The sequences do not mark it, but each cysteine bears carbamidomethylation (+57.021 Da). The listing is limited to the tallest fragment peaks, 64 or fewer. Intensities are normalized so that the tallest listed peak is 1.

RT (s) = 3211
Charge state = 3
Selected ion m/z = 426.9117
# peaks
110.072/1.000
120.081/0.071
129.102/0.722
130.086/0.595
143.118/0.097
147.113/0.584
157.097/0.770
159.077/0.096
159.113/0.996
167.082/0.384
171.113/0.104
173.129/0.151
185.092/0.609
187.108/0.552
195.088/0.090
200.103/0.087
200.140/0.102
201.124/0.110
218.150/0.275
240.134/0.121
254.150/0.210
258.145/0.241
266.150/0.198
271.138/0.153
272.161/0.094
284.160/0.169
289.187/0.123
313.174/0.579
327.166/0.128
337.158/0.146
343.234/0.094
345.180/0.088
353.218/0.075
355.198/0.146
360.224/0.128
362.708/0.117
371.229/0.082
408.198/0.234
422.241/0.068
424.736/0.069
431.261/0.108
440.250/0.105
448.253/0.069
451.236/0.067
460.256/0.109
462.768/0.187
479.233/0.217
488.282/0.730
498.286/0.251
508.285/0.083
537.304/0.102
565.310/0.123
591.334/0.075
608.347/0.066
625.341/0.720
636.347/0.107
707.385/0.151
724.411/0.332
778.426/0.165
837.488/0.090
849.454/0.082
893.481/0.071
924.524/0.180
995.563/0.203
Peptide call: PSVASLVHGAAAAK
Conf.: almost certain
Competing matches: nothing close
Theoretical neutral mass: 1277.7092 Da
Explained intensity: 84%
Backbone bonds with an ion: 13 of 13
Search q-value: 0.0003
Order not shown by the fragments: none
Matched peaks: immonium H = 110.072, y1-H2O = 129.102, y1-NH3 = 130.086, int. VA-CO = 143.118, y1 = 147.113, a2 = 157.097, int. AS = 159.077, int. SV-CO = 159.113, b2-H2O = 167.082, int. VA = 171.113, b2 = 185.092, int. SV = 187.108, int. HG = 195.088, int. GAA = 200.103, y2-H2O = 200.140, y2-NH3 = 201.124, y2 = 218.150, int. SVA-H2O = 240.134, int. SVA = 258.145, b3-H2O = 266.150, int. GAAA = 271.138, y3-NH3 = 272.161, b3 = 284.160, y3 = 289.187, y7++ = 313.174, b4 = 355.198, y4 = 360.224, y8++ = 362.708, int. VASL = 371.229, b9++ = 424.736, y5 = 431.261, b10++ = 460.256, y10++ = 462.768, y6 = 488.282, y11++ = 498.286, b6-H2O = 537.304, y13++ = 591.334, y7 = 625.341, y8-NH3 = 707.385, y8 = 724.411, y9 = 837.488, y10 = 924.524, y11 = 995.563

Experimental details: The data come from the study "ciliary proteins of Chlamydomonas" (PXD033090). Sample source (organism): Chlamydomonas reinhardtii. Experimental condition: strain: 21gr (CC-1690, mt+); genotype: wild type; material: cilia. Digestion of the proteins employed trypsin. The instrument in this experiment was Q Exactive HF; ions were fragmented by HCD.